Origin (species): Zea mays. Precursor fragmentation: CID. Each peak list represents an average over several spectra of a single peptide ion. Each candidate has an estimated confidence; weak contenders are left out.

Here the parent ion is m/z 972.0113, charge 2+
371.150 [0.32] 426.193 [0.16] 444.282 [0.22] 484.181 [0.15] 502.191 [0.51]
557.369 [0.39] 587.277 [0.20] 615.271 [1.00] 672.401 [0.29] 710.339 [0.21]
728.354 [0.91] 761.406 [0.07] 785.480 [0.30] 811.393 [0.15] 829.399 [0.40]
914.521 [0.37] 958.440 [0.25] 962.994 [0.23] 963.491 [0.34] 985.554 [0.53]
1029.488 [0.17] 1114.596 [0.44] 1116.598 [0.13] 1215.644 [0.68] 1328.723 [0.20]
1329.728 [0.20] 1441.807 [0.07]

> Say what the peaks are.
444.282  y4
557.369  y5
672.401  y6
785.480  y7
914.521  y8
985.554  y9
1114.596  y10
1215.644  y11
1328.723  y12
1441.807  y13
371.150  b4
502.191  b5
615.271  b6
728.354  b7
829.399  b8
958.440  b9
1029.488  b10
484.181  b5-H2O
710.339  b7-H2O
811.393  b8-H2O
587.277  a6
962.994  prec-H2O++
963.491  prec-NH3++
1329.728  y12 isotope

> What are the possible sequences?
PSADMLLTEAELDLGLVR 0.99